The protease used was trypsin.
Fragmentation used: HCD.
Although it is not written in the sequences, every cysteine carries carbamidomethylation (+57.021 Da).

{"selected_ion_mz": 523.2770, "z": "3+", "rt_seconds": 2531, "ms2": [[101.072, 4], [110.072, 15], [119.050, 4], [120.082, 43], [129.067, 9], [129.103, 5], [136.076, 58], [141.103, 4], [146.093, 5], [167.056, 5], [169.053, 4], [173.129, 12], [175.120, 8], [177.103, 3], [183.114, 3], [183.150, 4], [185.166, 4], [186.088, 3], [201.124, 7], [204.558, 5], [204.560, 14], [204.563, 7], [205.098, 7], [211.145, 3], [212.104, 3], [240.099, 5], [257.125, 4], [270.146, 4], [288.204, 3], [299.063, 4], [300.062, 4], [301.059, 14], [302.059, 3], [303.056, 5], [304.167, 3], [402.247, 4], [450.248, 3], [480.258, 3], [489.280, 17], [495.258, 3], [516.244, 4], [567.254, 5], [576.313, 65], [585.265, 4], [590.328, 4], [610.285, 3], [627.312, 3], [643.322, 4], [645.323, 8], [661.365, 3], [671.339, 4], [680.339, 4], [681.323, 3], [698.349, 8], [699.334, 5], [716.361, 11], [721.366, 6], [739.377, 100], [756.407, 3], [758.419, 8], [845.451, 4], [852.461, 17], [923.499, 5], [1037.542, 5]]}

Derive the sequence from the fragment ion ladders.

The uncharged mass of the precursor at m/z 523.2770 (3+) is 1566.809 Da.

Start at 19.018 (water plus a proton) and follow the y series from the C-terminus:
y1 175.120: +156.102 = R
y2 288.204: +113.084 = L/I
y3 402.247: +114.043 = N
y4 489.280: +87.033 = S
y5 576.313: +87.033 = S
y6 739.377: +163.064 = Y
y7 852.461: +113.084 = L/I
y8 923.499: +71.038 = A
y9 1037.542: +114.043 = N
Step from the last y ion to MH+: 530.27 = a stretch that the mass alone does not identify

b-ion ladder, read starting at the N-terminus, from a single proton (1.007):
b2 201.124: +200.117 = possibly L/I + S, or T + V
b 645.323: +444.199 = a stretch that the mass alone does not identify
b 716.361: +71.038 = A

The complement of y 1037.542 lies 330.16 from b 201.124: a stretch that the mass alone does not identify

From these steps alone: [200.117][330.16]NALYSSNLR. Read L as L or I.

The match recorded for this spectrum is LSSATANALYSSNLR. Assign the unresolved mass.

200.117 = LS (calculated 200.116)
330.16 = SATA (calculated 330.154)
The whole peptide comes to 1566.800 Da, against 1566.809 measured.

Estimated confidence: 0.99
Labelled peaks: y1 +R = 175.120, y2 +L = 288.204, y3 +N = 402.247, y4 +S = 489.280, y5 +S = 576.313, y6 +Y = 739.377, y7 +L = 852.461, y8 +A = 923.499, y9 +N = 1037.542, b2 +LS = 201.124, b7 = 645.323, b8 +A = 716.361, y6-18 = 721.366, b2-18 = 183.114, b3-18 = 270.146, b7-18 = 627.312, b8-18 = 698.349, b8-17 = 699.334, a2 = 173.129, internal AN = 186.088, internal ANA = 257.125, imm. Y = 136.076